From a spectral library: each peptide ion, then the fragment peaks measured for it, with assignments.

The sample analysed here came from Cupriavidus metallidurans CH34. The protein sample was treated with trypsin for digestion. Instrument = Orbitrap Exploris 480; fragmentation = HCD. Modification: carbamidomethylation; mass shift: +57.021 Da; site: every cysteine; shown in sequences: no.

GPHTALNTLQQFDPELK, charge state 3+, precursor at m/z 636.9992
152.16  8%, 155.08  10% "b2", 155.40  9%, 157.13  7%,
159.09  13%, 171.11  14%, 173.09  25%, 175.12  22%,
186.13  11%, 187.11  15%, 187.14  15%, 199.11  26%,
201.09  44%, 215.14  12%, 226.12  13%, 227.10  71%,
228.13  9%, 233.16  14%, 239.11  9%, 240.10  21%,
244.13  11%, 258.16  13%, 260.20  34% "y2", 261.16  20%,
340.19  10% "internal PEL", 374.18  9%, 387.70  28% "b8-H2O^2+", 401.29  14%,
430.74  13%, 445.24  16%, 446.22  11% "b5-H2O", 464.23  16% "b5",
472.26  10%, 473.23  11%, 486.29  100% "y4", 501.21  15%,
577.31  16% "b6", 601.32  21% "y5", 675.35  10%, 691.36  13% "b7",
716.43  43%, 748.39  32% "y6", 774.40  20%, 775.39  20%,
787.39  10%, 792.41  30% "b8", 793.40  18%, 844.52  14%,
859.43  15% "y7-NH3", 872.43  10%, 876.45  12% "y7", 905.49  10% "b9",
959.56  33%, 987.48  23% "y8-NH3", 1004.51  17% "y8", 1040.56  10%,
1073.62  10%, 1167.62  11%, 1700.31  9%
Probability correct: 99%

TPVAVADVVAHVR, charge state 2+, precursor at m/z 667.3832
143.12  9%, 147.11  5%, 169.10  5%, 169.13  16% "internal PV-CO",
171.11  46% "a2", 175.12  15% "y1", 186.09  24%, 186.12  13%,
187.11  5%, 197.13  16% "internal PV", 199.11  33% "b2", 199.18  6%,
200.14  6%, 201.12  7%, 209.10  5% "internal AH", 214.12  27%,
217.14  8%, 240.13  8%, 257.16  6% "y2-NH3", 268.17  20% "internal PVA",
280.16  11% "b3-H2O", 285.16  100%, 286.14  6%, 295.14  6%,
298.18  33% "b3", 300.16  7%, 313.19  5%, 339.21  10%,
341.22  6%, 351.20  8% "b4-H2O", 356.18  8%, 356.24  23%,
369.21  37% "b4", 374.18  6%, 384.23  43%, 399.20  11%,
410.24  8%, 411.24  9% "y3", 425.21  5%, 427.27  6%,
438.23  9%, 440.29  6% "a5", 450.27  6% "b5-H2O", 453.21  6%,
455.26  18%, 464.21  6%, 468.28  12% "b5", 470.24  7%,
481.24  14%, 482.28  15% "y4", 498.27  21%, 507.25  11%,
524.28  15%, 535.25  10%, 541.30  5%, 552.28  34%,
569.30  34%, 580.29  7%, 581.35  17% "y5", 616.86  6% "y12^2+",
623.35  9%, 651.34  11%, 680.42  27% "y6", 795.45  34% "y7",
866.48  87% "y8", 965.55  56% "y9", 1018.56  6% "y10-H2O", 1019.55  6% "y10-NH3",
1036.58  77% "y10", 1135.65  24% "y11"
Probability correct: 99%

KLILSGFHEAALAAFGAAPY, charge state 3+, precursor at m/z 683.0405
155.12  1%, 169.10  3% "internal AP", 175.12  2%, 182.08  2% "y1",
185.13  1% "internal AL", 186.09  1%, 191.12  1% "internal AF-CO", 197.16  1%,
200.10  1% "internal GAA", 205.10  4% "internal GF", 213.16  1%, 219.11  1% "internal AF",
233.13  2%, 242.19  1% "b2", 256.17  1% "internal AAL", 272.12  2% "internal EAA",
276.13  6% "internal AFG", 279.13  100% "y2", 317.13  1%, 319.18  1%,
332.19  1%, 343.21  1%, 347.17  2% "internal AAFG", 350.17  4% "y3",
355.27  2% "b3", 468.35  1% "b4", 488.23  2%, 513.29  4% "b9^2+",
548.81  11% "b10^2+", 570.33  2%, 575.82  2% "b11-NH3^2+", 584.33  32% "b11^2+",
597.34  2%, 605.85  1%, 612.84  2%, 619.85  3%,
626.87  4%, 632.37  1%, 640.87  14% "b12^2+", 642.35  1%,
643.33  1%, 648.35  1%, 653.88  2%, 655.37  2%,
662.39  2%, 667.39  1% "b13-H2O^2+", 676.39  24% "b13^2+", 686.38  2%,
689.90  1%, 696.37  1%, 697.36  1%, 697.91  1%,
698.40  2%, 700.31  1%, 706.39  1%, 711.91  14% "b14^2+",
721.89  1%, 722.40  2%, 729.38  2%, 730.37  2%,
740.41  1%, 757.41  3%, 759.47  1% "b7", 785.43  2%,
796.43  1%, 800.42  1%, 801.41  2%, 804.95  1% "b16-H2O^2+",
813.39  3%, 813.95  3% "b16^2+", 814.46  3% "b16^2+ isotope", 855.44  1%,
871.44  1%, 872.45  1%, 884.42  2%, 896.54  1% "b8",
926.48  3%, 934.50  2%, 955.47  2%, 972.48  1%,
973.49  2%, 997.51  2%, 998.53  2%, 1011.52  1%,
1012.52  1%, 1025.57  2% "b9", 1039.56  2%, 1068.56  2%,
1086.57  2%, 1096.61  2% "b10", 1110.59  3%, 1167.65  4% "b11",
1181.63  2%, 1280.74  2% "b12", 1351.77  3% "b13", 1422.81  3% "b14"
Probability correct: 99%

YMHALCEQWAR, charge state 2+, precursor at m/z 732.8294
159.09  15% "imm(W)", 173.13  4%, 175.12  11% "y1", 181.11  8%,
186.12  4%, 198.09  4%, 201.12  20%, 204.13  23%,
209.10  18%, 213.16  4%, 218.15  7%, 219.11  11%,
221.13  5%, 223.11  7%, 229.12  33%, 243.11  4%,
246.18  6%, 254.15  6%, 267.12  5% "a2", 269.11  4%,
275.17  100%, 299.14  4%, 302.10  4%, 304.17  3%,
311.17  3%, 312.17  3%, 316.16  3%, 317.22  5%,
326.14  20%, 340.15  4%, 344.16  16%, 358.16  52%,
374.24  21%, 383.16  4%, 384.17  6%, 388.25  19%,
389.26  22%, 400.11  4%, 401.17  5%, 411.24  6%,
412.23  9%, 413.22  4%, 414.16  6% "b3-H2O", 417.14  14%,
429.25  8%, 430.25  13%, 432.17  11% "b3", 432.24  8% "y3",
439.23  14%, 440.23  24%, 454.20  4%, 455.21  9%,
457.23  20%, 458.23  25%, 460.18  6%, 471.15  3%,
473.20  3%, 484.25  4%, 486.27  5%, 488.18  17%,
488.26  5%, 490.31  9%, 496.25  5%, 497.26  14%,
501.28  5%, 503.20  4% "b4", 503.29  5%, 504.29  8%,
514.26  4%, 515.26  5%, 528.26  4%, 529.27  11%,
540.29  6%, 547.33  5%, 550.28  5%, 558.31  6%,
559.25  4%, 567.29  6%, 568.29  23%, 585.78  11% "y9^2+",
586.29  18%, 587.27  3%, 604.35  20%, 617.37  7%,
675.39  4%, 689.33  3% "y5", 696.39  5%, 697.37  11%,
714.40  30%, 715.39  9%, 749.35  3%, 827.44  3%,
849.37  16% "y6", 850.39  4%, 945.40  9%, 962.45  31% "y7",
1009.39  7%, 1033.49  38% "y8", 1112.57  3%, 1170.55  11% "y9"
Probability correct: 99%